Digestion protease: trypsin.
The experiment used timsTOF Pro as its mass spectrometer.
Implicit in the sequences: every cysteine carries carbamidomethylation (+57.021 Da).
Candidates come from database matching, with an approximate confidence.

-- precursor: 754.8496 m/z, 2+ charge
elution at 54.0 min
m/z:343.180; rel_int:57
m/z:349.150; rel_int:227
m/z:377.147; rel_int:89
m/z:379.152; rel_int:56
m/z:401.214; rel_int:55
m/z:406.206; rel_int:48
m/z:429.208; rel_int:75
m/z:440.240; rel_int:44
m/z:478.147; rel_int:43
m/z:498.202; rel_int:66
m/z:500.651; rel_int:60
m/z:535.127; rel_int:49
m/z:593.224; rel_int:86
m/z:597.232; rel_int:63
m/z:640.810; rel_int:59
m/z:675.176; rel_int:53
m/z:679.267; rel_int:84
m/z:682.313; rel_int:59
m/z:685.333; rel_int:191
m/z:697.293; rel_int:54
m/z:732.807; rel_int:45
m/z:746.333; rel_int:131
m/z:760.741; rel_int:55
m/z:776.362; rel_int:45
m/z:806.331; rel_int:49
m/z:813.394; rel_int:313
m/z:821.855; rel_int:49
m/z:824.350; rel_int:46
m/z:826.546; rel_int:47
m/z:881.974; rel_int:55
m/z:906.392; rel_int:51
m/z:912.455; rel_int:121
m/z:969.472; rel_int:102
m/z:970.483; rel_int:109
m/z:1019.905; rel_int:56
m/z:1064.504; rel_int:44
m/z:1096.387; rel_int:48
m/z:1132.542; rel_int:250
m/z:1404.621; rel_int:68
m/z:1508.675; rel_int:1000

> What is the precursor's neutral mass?
1507.685 Da [(m/z − 1.00728) × 2].

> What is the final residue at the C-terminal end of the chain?
It is arginine (R).

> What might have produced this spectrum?
DNFYGVQFHPER
How sure: confident

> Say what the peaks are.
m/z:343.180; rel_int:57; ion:none
m/z:349.150; rel_int:227; ion:a3
m/z:377.147; rel_int:89; ion:b3
m/z:379.152; rel_int:56; ion:none
m/z:401.214; rel_int:55; ion:y3
m/z:406.206; rel_int:48; ion:none
m/z:429.208; rel_int:75; ion:none
m/z:440.240; rel_int:44; ion:none
m/z:478.147; rel_int:43; ion:none
m/z:498.202; rel_int:66; ion:none
m/z:500.651; rel_int:60; ion:none
m/z:535.127; rel_int:49; ion:none
m/z:593.224; rel_int:86; ion:none
m/z:597.232; rel_int:63; ion:b5
m/z:640.810; rel_int:59; ion:none
m/z:675.176; rel_int:53; ion:none
m/z:679.267; rel_int:84; ion:b6-NH3
m/z:682.313; rel_int:59; ion:none
m/z:685.333; rel_int:191; ion:y5
m/z:697.293; rel_int:54; ion:none
m/z:732.807; rel_int:45; ion:none
m/z:746.333; rel_int:131; ion:precursor-NH3(2+)
m/z:760.741; rel_int:55; ion:none
m/z:776.362; rel_int:45; ion:none
m/z:806.331; rel_int:49; ion:b7-H2O
m/z:813.394; rel_int:313; ion:y6
m/z:821.855; rel_int:49; ion:none
m/z:824.350; rel_int:46; ion:b7
m/z:826.546; rel_int:47; ion:none
m/z:881.974; rel_int:55; ion:none
m/z:906.392; rel_int:51; ion:none
m/z:912.455; rel_int:121; ion:y7
m/z:969.472; rel_int:102; ion:y8
m/z:970.483; rel_int:109; ion:y8 M+1
m/z:1019.905; rel_int:56; ion:none
m/z:1064.504; rel_int:44; ion:none
m/z:1096.387; rel_int:48; ion:none
m/z:1132.542; rel_int:250; ion:y9
m/z:1404.621; rel_int:68; ion:none
m/z:1508.675; rel_int:1000; ion:precursor